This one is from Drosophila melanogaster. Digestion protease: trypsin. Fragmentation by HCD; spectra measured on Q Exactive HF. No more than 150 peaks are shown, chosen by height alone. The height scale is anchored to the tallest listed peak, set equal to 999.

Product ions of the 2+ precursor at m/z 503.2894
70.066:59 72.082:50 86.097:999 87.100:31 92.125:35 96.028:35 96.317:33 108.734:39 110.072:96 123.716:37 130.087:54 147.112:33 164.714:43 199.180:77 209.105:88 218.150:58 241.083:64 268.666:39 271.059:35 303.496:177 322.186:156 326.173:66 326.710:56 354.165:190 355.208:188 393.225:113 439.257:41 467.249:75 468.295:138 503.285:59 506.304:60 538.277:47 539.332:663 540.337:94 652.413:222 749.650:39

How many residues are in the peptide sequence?
9 amino acid residues.

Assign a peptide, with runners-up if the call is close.
(pyro)-QELIALHAK
Assignment confidence: 0.99

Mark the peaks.
147.112 y_1+, 218.150 y_2+, 355.208 y_3+, 468.295 y_4+, 539.332 y_5+, 652.413 y_6+, 326.710 y_6++, 241.083 b_2+, 354.165 b_3+, 467.249 b_4+, 130.087 y_1-NH3+, 439.257 y_8-NH3++, 326.173 a_3+, 209.105 int(HA), 322.186 int(ALH), 393.225 int(ALHA), 86.097 imm(L/I), 110.072 imm(H), 87.100 imm(L/I) isotope, 540.337 y_5+ isotope

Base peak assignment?
m/z: 86.097 | Ion: imm(L/I) | Description: the immonium ion of leucine or isoleucine